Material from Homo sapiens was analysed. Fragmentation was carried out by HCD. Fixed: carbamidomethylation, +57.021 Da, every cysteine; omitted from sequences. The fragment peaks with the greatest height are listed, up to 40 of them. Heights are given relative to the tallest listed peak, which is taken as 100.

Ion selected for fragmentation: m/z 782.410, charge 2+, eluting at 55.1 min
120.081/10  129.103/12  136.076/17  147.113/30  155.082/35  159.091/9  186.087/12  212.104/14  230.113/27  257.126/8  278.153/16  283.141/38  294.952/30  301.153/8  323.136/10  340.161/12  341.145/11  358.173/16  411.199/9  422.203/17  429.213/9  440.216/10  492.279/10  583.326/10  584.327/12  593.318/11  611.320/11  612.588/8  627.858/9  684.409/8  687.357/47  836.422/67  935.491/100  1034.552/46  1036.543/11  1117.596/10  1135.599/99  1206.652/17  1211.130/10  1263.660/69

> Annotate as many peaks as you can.
129.103 -> y1-H2O | 147.113 -> y1 | 155.082 -> b2-H2O | 186.087 -> int(QG) | 212.104 -> int(TQ-H2O) | 230.113 -> int(TQ) | 257.126 -> int(QGA) | 278.153 -> y2 | 283.141 -> b3-H2O | 301.153 -> b3 | 340.161 -> b4-H2O | 341.145 -> b4-NH3 | 358.173 -> b4 | 411.199 -> b5-H2O | 429.213 -> b5 | 492.279 -> y4 | 611.320 -> b7-H2O | 687.357 -> y13-H2O(2+) | 836.422 -> y7 | 935.491 -> y8 | 1034.552 -> y9 | 1117.596 -> y10-H2O | 1135.599 -> y10 | 1206.652 -> y11 | 1263.660 -> y12

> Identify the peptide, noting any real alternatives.
ATQGATVVDQTTLMK (99%)

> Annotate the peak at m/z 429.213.
What appears at m/z 429.213 is b5, namely the first 5 residues (ATQGA), charge 1+.

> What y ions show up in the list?
y1, y2, y4, y7, y8, y9, y10, y11 and y12.

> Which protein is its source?
Transformation/transcription domain-associated protein (TRRAP, Q9Y4A5), residues 5 to 19.

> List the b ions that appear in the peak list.
b3, b4 and b5.